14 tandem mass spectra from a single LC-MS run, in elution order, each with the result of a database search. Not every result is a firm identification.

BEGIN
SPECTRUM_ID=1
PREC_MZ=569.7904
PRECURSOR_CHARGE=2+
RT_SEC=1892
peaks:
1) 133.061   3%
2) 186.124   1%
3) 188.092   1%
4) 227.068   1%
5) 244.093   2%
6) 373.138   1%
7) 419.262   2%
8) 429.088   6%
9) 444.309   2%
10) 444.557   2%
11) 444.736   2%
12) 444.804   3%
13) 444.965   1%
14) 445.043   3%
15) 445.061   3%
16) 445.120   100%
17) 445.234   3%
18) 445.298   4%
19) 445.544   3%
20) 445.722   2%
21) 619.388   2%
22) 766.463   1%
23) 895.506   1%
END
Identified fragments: {"y3+": 419.262, "y5+": 619.388, "b2+": 244.093, "b3+": 373.138, "b2-NH3+": 227.068}
Shortlist:
1. DQEFTVK(cam)SK, probability 0.25
2. DQEFTVKSK(cam), probability 0.15

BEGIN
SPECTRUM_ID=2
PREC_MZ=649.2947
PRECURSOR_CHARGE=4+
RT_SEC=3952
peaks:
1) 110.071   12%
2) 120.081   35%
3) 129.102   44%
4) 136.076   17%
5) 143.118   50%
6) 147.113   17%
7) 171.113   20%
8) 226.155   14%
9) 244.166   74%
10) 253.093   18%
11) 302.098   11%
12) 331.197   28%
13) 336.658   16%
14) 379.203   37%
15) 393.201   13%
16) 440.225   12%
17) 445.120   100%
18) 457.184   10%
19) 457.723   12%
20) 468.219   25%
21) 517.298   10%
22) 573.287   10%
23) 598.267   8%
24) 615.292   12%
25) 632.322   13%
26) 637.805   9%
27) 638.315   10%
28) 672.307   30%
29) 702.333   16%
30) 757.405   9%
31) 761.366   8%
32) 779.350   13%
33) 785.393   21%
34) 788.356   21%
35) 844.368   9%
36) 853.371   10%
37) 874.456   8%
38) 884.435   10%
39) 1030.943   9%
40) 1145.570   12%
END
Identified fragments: -
Shortlist: no reliable match

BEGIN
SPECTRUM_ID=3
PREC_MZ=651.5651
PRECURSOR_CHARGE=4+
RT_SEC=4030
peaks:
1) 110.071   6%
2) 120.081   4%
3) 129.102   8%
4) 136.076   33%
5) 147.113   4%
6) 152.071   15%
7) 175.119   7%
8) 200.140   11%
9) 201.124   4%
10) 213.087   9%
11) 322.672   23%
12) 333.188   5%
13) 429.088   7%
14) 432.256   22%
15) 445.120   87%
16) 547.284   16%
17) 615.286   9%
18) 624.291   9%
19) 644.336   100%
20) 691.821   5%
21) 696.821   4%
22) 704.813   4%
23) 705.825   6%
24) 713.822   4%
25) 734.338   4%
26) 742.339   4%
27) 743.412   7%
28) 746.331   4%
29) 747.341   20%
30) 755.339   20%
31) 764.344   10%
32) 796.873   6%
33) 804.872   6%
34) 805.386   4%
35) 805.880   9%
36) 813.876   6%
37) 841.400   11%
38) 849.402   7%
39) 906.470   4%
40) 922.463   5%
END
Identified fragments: -
Shortlist: unknown

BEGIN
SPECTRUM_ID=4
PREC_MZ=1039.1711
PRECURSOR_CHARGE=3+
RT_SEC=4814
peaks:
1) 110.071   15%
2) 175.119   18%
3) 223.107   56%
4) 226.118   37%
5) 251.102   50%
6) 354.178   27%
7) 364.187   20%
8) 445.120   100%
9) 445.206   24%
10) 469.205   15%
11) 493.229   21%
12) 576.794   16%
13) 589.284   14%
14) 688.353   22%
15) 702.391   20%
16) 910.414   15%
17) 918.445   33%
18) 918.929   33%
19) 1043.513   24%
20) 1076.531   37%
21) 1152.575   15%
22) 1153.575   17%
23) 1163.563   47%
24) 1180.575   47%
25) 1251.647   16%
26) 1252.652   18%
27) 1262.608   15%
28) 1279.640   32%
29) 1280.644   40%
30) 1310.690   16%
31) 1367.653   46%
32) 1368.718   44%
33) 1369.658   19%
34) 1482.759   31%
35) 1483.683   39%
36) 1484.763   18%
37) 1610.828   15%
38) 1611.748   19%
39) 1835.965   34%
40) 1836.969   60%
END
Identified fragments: {"y1+": 175.119, "y6+": 702.391, "y10+": 1076.531, "y11+": 1163.563, "y13+": 1367.653, "b2+": 251.102, "b3+": 364.187, "b4+": 493.229, "b10+": 1043.513, "b11+": 1180.575, "b12+": 1279.640, "a2+": 223.107, "a11+": 1152.575, "a12+": 1251.647, "internal-PQQ": 354.178, "internal-PQQN(deam)": 469.205, "imm H": 110.071, "a11+ M+1": 1153.575, "a12+ M+1": 1252.652, "b12+ M+1": 1280.644}
Shortlist:
1. SYIEVSHGLGHVPQQN(deam)GFSGTSETANIQR at M+1, probability 0.80

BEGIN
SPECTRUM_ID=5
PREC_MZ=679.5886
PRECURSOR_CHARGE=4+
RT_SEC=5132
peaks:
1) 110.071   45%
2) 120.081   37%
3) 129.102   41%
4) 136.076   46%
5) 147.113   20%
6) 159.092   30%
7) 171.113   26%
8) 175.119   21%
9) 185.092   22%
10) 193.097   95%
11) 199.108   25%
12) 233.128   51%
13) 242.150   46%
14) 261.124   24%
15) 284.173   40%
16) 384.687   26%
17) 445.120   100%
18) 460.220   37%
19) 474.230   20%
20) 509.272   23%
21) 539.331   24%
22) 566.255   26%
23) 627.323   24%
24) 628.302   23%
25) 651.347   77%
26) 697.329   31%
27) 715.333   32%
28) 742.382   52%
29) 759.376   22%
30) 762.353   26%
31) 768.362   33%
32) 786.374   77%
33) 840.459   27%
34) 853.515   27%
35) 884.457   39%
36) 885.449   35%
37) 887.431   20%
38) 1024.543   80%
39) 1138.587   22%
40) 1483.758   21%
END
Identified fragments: {"y1+": 147.113, "y2+": 284.173, "y5+": 539.331, "y8+": 840.459, "y10+": 1024.543, "y11+": 1138.587, "y14+": 1483.758, "y14++": 742.382, "b5+": 474.230, "b7+": 628.302, "b8+": 715.333, "b9+": 786.374, "b10+": 885.449, "y1-H2O+": 129.102, "b8-H2O+": 697.329, "b9-H2O+": 768.362, "b9-H2O++": 384.687, "internal-AV": 171.113, "internal-SP": 185.092, "internal-PT": 199.108, "internal-PY-CO": 233.128, "internal-VAA": 242.150, "internal-PY": 261.124, "internal-PTFN": 460.220, "imm H": 110.071, "imm F": 120.081, "imm Y": 136.076}
Shortlist:
1. (cam)-SSKGGPGSAVSPYPTFNPSSDVAALHK, probability 0.20
2. SSK(cam)GGPGSAVSPYPTFNPSSDVAALHK, probability 0.15

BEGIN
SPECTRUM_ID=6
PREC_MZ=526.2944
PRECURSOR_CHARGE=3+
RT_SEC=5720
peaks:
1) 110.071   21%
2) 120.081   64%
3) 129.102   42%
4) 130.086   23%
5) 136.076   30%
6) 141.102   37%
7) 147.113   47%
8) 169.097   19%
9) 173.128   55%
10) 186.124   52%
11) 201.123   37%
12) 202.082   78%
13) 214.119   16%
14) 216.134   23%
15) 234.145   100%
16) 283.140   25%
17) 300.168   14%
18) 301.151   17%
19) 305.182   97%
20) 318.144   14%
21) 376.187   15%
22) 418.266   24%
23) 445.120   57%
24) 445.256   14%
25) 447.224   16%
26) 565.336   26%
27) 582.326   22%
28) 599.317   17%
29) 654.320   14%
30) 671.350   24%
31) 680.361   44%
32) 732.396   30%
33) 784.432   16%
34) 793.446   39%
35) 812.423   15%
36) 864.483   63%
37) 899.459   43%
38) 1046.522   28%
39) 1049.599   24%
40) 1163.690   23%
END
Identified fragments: {"y1+": 147.113, "y2+": 234.145, "y3+": 305.182, "y4+": 418.266, "y5+": 565.336, "y6+": 680.361, "y7+": 793.446, "y8+": 864.483, "y9+": 1049.599, "y10++": 582.326, "y13++": 732.396, "b2+": 201.123, "b7+": 784.432, "y1-H2O+": 129.102, "y1-NH3+": 130.086, "y2-H2O+": 216.134, "a2+": 173.128, "internal-NV-CO": 186.124, "internal-SN": 202.082, "internal-NV": 214.119, "internal-SNV-H2O": 283.140, "internal-NK(cam)": 300.168, "internal-SNV": 301.151, "internal-LDF": 376.187, "internal-ALDF": 447.224, "imm F": 120.081}
Shortlist:
1. ISNVNK(cam)ALDFIASK, probability 0.90
Modified residues: carbamidomethylation on K6
Explained intensity: 74%
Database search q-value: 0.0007
From protein: Alpha-actinin-1 (ACTN1, P12814)

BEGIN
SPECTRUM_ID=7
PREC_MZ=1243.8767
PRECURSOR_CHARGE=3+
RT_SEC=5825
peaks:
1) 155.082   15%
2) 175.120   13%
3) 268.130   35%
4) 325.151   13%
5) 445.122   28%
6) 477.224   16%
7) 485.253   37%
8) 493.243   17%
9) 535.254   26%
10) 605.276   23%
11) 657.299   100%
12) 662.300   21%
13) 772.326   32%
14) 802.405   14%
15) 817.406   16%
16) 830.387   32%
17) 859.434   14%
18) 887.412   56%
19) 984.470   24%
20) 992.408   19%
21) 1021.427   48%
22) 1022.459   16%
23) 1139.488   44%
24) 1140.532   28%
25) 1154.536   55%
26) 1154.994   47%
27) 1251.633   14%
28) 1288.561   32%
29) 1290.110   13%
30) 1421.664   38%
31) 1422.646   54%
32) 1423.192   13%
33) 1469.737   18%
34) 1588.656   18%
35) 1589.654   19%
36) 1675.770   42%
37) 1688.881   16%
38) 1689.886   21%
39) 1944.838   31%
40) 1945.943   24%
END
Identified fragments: {"y1+": 175.120, "y3+": 485.253, "y5+": 657.299, "y6+": 772.326, "y8+": 992.408, "y9+": 1139.488, "y14+": 1588.656, "y18+": 1944.838, "y19++": 1021.427, "y22++": 1154.994, "y25++": 1288.561, "b2+": 155.082, "b5+": 477.224, "b6+": 605.276, "b7+": 662.300, "b9+": 830.387, "b10+": 887.412, "b11+": 984.470, "b13+": 1154.536, "b16+": 1421.664, "internal-GPP(ox)": 268.130, "internal-GPP(ox)G": 325.151, "internal-PAGPP(ox)G": 493.243, "internal-PP(ox)GPP(ox)G": 535.254, "y14+ M+1": 1589.654}
Shortlist:
1. GPQGHQGPAGPP(ox)GPP(ox)GPP(ox)GPP(ox)GVSGGGYDFGYDGDFYR, probability 0.35

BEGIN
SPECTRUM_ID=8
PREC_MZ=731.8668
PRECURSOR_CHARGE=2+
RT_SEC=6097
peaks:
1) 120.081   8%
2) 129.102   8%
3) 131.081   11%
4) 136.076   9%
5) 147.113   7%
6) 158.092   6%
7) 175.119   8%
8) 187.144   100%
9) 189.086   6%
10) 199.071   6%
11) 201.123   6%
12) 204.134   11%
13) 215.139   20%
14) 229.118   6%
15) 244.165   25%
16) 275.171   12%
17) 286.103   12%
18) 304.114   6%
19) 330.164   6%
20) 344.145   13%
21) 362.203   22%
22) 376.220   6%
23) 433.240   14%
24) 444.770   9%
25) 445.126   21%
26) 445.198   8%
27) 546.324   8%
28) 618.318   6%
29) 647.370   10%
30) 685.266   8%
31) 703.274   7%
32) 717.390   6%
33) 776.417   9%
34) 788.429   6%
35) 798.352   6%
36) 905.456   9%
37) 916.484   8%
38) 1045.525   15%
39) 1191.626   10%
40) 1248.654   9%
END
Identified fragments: -
Shortlist: unassigned

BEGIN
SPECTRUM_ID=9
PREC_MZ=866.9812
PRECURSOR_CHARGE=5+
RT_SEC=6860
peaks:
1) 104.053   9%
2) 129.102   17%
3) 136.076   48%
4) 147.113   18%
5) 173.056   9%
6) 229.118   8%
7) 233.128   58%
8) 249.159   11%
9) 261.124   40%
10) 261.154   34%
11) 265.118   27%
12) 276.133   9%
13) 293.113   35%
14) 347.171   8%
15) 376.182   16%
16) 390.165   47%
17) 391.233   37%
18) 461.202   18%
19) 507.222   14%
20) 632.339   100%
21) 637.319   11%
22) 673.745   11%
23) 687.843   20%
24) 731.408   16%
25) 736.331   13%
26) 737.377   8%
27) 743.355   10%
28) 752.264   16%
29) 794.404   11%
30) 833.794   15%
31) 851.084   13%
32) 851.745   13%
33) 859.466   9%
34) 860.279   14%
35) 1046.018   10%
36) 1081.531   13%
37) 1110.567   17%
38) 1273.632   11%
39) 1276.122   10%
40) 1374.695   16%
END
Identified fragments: {"y1+": 147.113, "y3+": 391.233, "y6+": 632.339, "y7+": 731.408, "y8+": 859.466, "y11+": 1110.567, "y12+": 1273.632, "y12++": 637.319, "y13++": 687.843, "y14++": 737.377, "y15++": 794.404, "b6+": 752.264, "y1-H2O+": 129.102, "y20-H2O++": 1046.018, "y21-H2O++": 1081.531, "y24-H2O++": 1276.122, "internal-DG": 173.056, "internal-VE": 229.118, "internal-PY-CO": 233.128, "internal-PY": 261.124, "internal-TY": 265.118, "internal-EY": 293.113, "internal-PYE": 390.165, "internal-PYEA": 461.202, "imm M": 104.053, "imm Y": 136.076}
Shortlist:
1. SC(cam)M(ox)DNKDGSC(cam)SVEYIPYEAGTYSLNVTYGGHQVPGSPFK, probability 0.65
2. SC(cam)MDNKDGSC(cam)SVEYIP(ox)YEAGTYSLNVTYGGHQVPGSPFK, probability 0.20
From protein: Filamin-A (FLNA, P21333)

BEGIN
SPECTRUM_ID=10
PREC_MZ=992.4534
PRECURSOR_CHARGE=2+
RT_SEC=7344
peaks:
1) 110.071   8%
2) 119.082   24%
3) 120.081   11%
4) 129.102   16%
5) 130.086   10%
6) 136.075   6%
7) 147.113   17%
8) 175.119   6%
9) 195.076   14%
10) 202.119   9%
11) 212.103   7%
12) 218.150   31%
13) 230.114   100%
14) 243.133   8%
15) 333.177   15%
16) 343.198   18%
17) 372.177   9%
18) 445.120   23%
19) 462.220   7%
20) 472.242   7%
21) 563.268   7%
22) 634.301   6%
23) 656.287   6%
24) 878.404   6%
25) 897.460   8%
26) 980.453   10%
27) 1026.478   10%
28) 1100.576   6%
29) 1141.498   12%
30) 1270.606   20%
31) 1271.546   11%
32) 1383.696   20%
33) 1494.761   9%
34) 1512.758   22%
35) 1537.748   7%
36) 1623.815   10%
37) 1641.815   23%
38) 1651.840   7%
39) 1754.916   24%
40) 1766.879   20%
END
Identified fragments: {"y1+": 147.113, "y2+": 218.150, "y3+": 333.177, "y4+": 462.220, "y5+": 563.268, "y6+": 634.301, "y9+": 1026.478, "y10+": 1141.498, "b2+": 230.114, "b3+": 343.198, "b4+": 472.242, "y1-H2O+": 129.102, "y1-NH3+": 130.086, "b2-H2O+": 212.103, "a2+": 202.119, "internal-LE": 243.133, "internal-LEE": 372.177}
Shortlist:
1. TQLEELEDELQATEDAK plus a sodium ion in place of a proton (+21.982 Da), site not determined, probability 0.90

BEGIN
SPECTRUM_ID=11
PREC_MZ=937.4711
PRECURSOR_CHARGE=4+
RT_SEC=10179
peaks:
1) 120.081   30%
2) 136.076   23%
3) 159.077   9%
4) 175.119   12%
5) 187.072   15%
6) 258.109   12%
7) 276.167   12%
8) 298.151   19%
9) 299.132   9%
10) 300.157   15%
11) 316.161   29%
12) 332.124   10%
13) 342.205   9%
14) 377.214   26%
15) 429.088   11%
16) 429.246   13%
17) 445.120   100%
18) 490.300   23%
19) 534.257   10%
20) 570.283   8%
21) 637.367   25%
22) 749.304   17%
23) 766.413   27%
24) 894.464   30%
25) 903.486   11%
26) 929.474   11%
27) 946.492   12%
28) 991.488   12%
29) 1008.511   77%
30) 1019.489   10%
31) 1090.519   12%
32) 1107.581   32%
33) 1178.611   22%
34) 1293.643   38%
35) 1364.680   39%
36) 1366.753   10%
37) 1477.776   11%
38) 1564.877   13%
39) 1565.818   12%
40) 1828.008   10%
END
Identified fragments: {"y1+": 175.119, "y2+": 276.167, "y3+": 377.214, "y4+": 490.300, "y5+": 637.367, "y6+": 766.413, "y7+": 894.464, "y8+": 1008.511, "y9+": 1107.581, "y10+": 1178.611, "y11+": 1293.643, "y12+": 1364.680, "y13+": 1477.776, "b2+": 159.077, "y8-NH3+": 991.488, "b3-NH3+": 298.151, "internal-GE": 187.072, "internal-QE": 258.109, "internal-GEL": 300.157, "internal-LLD": 342.205, "imm F": 120.081, "imm Y": 136.076}
Shortlist:
1. ASRLGTTRTPSSYGAGELLDFSLADAVNQEFLTTR at M+2, probability 0.90
Modified residues: none
Explained intensity: 63%
From protein: Desmin (DES, P17661)

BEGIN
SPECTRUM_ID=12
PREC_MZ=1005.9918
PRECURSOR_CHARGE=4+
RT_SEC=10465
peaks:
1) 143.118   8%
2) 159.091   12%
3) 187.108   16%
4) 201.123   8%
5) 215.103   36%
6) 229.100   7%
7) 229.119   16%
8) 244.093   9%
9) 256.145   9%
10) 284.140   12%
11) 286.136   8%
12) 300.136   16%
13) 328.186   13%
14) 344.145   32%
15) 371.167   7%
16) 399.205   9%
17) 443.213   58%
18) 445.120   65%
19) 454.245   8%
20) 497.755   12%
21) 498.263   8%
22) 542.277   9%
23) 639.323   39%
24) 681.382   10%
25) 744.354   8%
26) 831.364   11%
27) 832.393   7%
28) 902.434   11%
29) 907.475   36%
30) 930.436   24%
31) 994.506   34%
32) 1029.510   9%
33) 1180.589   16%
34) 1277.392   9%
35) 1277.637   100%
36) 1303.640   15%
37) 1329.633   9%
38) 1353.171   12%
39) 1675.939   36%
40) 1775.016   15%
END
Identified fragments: -
Shortlist: no reliable match

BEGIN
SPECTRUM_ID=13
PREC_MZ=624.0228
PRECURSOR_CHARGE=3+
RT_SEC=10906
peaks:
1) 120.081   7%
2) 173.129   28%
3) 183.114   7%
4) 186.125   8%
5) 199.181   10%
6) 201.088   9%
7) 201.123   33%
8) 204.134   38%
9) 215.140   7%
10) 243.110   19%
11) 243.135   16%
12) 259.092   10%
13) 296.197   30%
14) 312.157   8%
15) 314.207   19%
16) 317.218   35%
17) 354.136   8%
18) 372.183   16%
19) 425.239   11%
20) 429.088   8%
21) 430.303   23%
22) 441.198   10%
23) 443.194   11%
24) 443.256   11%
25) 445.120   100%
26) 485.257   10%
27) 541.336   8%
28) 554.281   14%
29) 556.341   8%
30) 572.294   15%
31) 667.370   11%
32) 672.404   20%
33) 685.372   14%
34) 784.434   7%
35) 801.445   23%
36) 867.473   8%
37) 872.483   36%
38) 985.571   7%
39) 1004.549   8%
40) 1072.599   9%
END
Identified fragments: -
Shortlist: no confident match

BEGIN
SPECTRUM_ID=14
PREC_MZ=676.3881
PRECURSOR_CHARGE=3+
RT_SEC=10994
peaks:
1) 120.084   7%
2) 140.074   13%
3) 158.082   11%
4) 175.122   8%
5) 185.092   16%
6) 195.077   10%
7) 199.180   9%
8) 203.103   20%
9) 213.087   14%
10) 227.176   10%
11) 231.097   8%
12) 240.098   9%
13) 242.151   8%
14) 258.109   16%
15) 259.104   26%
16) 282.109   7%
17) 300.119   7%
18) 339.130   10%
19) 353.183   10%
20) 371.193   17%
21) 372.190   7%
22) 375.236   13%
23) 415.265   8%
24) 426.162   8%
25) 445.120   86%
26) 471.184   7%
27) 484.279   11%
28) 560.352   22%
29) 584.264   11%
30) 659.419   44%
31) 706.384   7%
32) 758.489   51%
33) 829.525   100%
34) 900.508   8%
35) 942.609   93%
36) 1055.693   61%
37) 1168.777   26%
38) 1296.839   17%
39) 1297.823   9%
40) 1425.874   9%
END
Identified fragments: {"y1+": 175.122, "y3+": 375.236, "y4+": 560.352, "y5+": 659.419, "y6+": 758.489, "y7+": 829.525, "y7++": 415.265, "y8+": 942.609, "y9+": 1055.693, "y10+": 1168.777, "y11+": 1296.839, "y12+": 1425.874, "b2+": 231.097, "b2-H2O+": 213.087, "b3-H2O+": 300.119, "b5-H2O+": 471.184, "b6-H2O+": 584.264, "a2+": 203.103, "internal-LL-CO": 199.180, "internal-LL": 227.176, "internal-EQ-H2O": 240.098, "internal-QL": 242.151, "internal-EQ": 258.109, "internal-SGN": 259.104, "internal-LEQ-H2O": 353.183, "internal-LEQ": 371.193, "internal-SGNL": 372.190, "internal-LEQL": 484.279}
Shortlist:
1. ETSGNLEQLLLAVVK(cam)SIR, probability 0.90
Modified residues: carbamidomethylation on K15
Explained intensity: 77%
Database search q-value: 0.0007
From protein: Annexin A5 (ANXA5, P08758)

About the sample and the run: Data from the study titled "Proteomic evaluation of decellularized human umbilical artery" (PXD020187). The sample material stems from Homo sapiens. Sample conditions: material: umbilical artery; treatment: native (not decellularized). Cleaved with trypsin. Instrument: LTQ (fragmentation by HCD).